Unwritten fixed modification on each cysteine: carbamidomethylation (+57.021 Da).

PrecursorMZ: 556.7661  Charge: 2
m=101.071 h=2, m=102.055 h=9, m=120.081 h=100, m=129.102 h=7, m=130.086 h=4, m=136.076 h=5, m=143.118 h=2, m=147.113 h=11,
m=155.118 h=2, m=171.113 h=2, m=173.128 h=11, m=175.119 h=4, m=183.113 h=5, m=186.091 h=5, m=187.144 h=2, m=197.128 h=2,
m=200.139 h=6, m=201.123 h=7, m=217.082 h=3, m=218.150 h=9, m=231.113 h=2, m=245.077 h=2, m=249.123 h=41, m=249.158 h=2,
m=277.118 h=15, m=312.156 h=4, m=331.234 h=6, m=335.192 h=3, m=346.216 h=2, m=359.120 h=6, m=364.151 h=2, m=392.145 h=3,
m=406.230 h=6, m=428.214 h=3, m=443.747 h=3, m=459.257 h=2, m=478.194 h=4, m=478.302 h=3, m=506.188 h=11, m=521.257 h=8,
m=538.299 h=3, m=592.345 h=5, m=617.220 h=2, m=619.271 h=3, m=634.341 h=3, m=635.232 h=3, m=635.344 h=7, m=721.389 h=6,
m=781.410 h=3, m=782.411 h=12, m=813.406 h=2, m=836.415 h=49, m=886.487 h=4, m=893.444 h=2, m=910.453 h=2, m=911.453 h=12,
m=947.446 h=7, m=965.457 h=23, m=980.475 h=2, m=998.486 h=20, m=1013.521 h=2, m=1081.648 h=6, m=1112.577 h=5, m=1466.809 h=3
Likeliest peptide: FEDENFIAK - 0.99
Mods: none; Chemical formula: C51H73N11O17; Share of listed intensity explained: 66%; Cleavages seen: 8 of 8; Residues the ladder does not order: none
Ions assigned:
m/z 147.113: y1
m/z 218.150: y2
m/z 331.234: y3
m/z 478.302: y4
m/z 592.345: y5
m/z 721.389: y6
m/z 836.415: y7
m/z 965.457: y8
m/z 277.118: b2
m/z 392.145: b3
m/z 635.232: b5
m/z 129.102: y1-H2O
m/z 130.086: y1-NH3
m/z 200.139: y2-H2O
m/z 201.123: y2-NH3
m/z 947.446: y8-H2O
m/z 617.220: b5-H2O
m/z 249.123: a2
m/z 364.151: a3
m/z 217.082: internal ED-CO
m/z 245.077: internal ED
m/z 359.120: internal DEN
m/z 506.188: internal DENF
m/z 102.055: Imm-E
m/z 120.081: Imm-F

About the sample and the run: The sample under study is from Nicotiana benthamiana. Sample details: material: leaf nuclear fractions and isolated Cajal bodies; extract: fluorescence-activated sorted nuclei and particles, crosslink reversed; method: label-free, Orbitrap Exploris 480, top20 HCD; pooled peak list. Digestion of the proteins employed trypsin. Peaks come from MaxQuant's processed lists, in which most multiply charged fragments are given as 1+.